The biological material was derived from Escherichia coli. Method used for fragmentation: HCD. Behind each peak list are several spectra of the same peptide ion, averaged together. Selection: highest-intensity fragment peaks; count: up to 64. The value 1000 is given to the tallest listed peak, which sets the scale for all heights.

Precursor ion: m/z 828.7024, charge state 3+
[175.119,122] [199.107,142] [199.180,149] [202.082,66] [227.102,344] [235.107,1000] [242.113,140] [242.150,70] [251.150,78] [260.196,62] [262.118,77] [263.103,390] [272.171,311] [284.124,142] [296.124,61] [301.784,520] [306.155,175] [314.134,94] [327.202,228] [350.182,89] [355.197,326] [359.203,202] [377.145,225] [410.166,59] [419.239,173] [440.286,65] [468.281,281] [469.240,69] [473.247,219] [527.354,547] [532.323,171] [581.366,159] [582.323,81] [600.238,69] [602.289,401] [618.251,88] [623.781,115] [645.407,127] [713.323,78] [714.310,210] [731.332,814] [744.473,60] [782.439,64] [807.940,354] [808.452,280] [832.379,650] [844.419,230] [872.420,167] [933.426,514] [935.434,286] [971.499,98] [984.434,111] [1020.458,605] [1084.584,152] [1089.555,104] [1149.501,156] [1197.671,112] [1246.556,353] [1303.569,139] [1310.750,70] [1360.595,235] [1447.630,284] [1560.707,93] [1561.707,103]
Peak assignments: 175.119 (y1), 272.171 (y2), 359.203 (y3), 473.247 (y4), 602.289 (y5), 832.379 (y7), 933.426 (y8), 1020.458 (y9), 1149.501 (y10), 1246.556 (y11), 623.781 (y11^2), 1303.569 (y12), 1360.595 (y13), 263.103 (b2), 377.145 (b3), 618.251 (b6), 731.332 (b7), 844.419 (b8), 600.238 (b6-H2O), 713.323 (b7-H2O), 714.310 (b7-NH3), 235.107 (a2), 199.107 (int. PE-CO), 202.082 (int. NS), 227.102 (int. PE), 242.113 (int. PSG), 262.118 (int. FN), 284.124 (int. GPE), 296.124 (int. PES-H2O), 314.134 (int. PES), 355.197 (int. PSGI), 468.281 (int. PSGII), 581.366 (int. PSGIIL)
Peptide call: DFNPSGIILS[Phospho]GGPESTTEENSPR (60%); DFNPS[Phospho]GIILSGGPESTTEENSPR (35%)
The fragments leave the site open.